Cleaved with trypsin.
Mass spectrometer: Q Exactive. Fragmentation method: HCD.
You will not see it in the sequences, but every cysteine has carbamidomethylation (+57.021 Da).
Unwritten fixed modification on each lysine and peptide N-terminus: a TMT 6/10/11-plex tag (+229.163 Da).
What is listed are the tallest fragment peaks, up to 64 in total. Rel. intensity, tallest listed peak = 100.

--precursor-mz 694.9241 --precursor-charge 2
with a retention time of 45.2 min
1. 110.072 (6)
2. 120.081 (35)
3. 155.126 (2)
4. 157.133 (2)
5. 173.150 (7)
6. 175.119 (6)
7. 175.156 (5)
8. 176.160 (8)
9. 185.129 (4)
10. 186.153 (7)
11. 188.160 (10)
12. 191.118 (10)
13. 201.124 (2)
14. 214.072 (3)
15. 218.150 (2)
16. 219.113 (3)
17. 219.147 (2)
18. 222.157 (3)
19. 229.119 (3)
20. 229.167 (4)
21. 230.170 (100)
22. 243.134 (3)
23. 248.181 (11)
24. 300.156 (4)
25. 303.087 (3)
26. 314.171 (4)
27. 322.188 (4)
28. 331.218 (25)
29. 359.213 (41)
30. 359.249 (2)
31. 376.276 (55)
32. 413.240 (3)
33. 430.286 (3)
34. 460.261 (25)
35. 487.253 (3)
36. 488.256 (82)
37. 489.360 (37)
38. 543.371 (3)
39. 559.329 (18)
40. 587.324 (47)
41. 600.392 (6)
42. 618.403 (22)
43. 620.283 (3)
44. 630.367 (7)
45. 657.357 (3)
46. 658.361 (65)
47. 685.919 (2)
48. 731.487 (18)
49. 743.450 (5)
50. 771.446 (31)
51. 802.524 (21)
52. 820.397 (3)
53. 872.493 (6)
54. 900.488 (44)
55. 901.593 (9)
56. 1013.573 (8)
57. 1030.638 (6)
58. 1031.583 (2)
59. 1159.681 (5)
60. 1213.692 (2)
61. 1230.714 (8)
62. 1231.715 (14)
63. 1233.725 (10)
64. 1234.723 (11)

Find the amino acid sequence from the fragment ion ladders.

The 2+ precursor ion, m/z 694.9241, has neutral mass 1387.834 Da.

y series from the C-terminal end, starting value H2O + H+ (19.018):
y1 376.276: +357.258 = K(+229.16)
y2 489.360: +113.084 = L/I
y3 618.403: +129.043 = E
y4 731.487: +113.084 = L/I
y5 802.524: +71.037 = A
y6 901.593: +99.069 = V
y7 1030.638: +129.045 = E
The last y ion falls 358.20 short of MH+, which corresponds to E with the terminal +229.16

b series (read from the N-terminus; start 1.007, a proton):
b1 359.213: +358.206 = E with the terminal +229.16
b2 488.256: +129.043 = E
b3 587.324: +99.068 = V
b4 658.361: +71.037 = A
b5 771.446: +113.085 = L/I
b6 900.488: +129.042 = E
b7 1013.573: +113.085 = L/I
Subtract the last b ion from the whole peptide (MH+, less water): 357.26 = K(+229.16)

EEVALEIK matches; calculated mass 1387.833 Da. Note that the steps do not separate L from I.

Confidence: 99%
Assignments: 157.133 int AL-28 | 185.129 int AL | 201.124 int EV-28 | 229.119 int EV | 230.170 whole tag | 243.134 int LE | 300.156 int EVA | 314.171 int ALE | 331.218 a1 | 359.213 b1 | 359.249 y1-17 | 376.276 y1 | 413.240 int EVAL | 460.261 a2 | 488.256 b2 | 489.360 y2 | 559.329 a3 | 587.324 b3 | 600.392 y3-18 | 618.403 y3 | 630.367 a4 | 658.361 b4 | 685.919 precursor-18(2+) | 731.487 y4 | 743.450 a5 | 771.446 b5 | 802.524 y5 | 872.493 a6 | 900.488 b6 | 901.593 y6 | 1013.573 b7 | 1030.638 y7